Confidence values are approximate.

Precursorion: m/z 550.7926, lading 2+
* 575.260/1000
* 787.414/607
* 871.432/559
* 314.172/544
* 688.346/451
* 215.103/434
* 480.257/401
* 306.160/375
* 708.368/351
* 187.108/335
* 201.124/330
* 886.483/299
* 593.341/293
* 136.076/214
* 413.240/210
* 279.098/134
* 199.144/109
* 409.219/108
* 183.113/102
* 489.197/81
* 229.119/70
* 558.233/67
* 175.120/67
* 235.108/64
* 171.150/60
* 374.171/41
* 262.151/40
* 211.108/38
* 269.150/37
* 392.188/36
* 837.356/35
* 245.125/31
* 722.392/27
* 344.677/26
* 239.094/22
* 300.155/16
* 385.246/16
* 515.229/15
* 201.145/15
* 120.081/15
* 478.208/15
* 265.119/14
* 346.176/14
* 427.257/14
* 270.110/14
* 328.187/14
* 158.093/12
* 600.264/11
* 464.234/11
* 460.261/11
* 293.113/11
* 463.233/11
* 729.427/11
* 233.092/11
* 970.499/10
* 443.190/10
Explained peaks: y_1 +R (175.120), y_2 +M (306.160), y_4 +GD (478.208), y_5 +P (575.260), y_6 +I (688.346), y_6^2+ (344.677), y_7 +V (787.414), y_8 +V (886.483), b_2 +DV (215.103), b_3 +V (314.172), b_4 +V (413.240), y_1-17 (158.093), y_5-17 (558.233), a_2 (187.108), a_4 (385.246), internal-VV-28 (171.150), internal-VV (199.144), internal-PGD (270.110)
Rank 1: DVVVIPGDMR
Estimated probability: 99%
Close rivals: none in contention
Chemical formula: C47H81N13O15S; Calculated monoisotopic mass: 1099.5696 Da; Matched intensity: 59%; Bond coverage: 7 of 9; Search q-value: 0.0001; Observed mass: 1099.571 Da; Order taken from the database: D1-V2, G7-D8

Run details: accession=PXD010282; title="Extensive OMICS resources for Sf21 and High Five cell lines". Species in the dataset: Spodoptera frugiperda and Trichoplusia ni. Experimental condition: strain: High Five; material: cells; extract: tryptic peptides, high pH reversed-phase prefractionated; method: MaxQuant Andromeda peak list, HCD FTMS. Cleaved with trypsin. Fragment peaks have been charge-reduced to 1+ wherever their charge could be determined.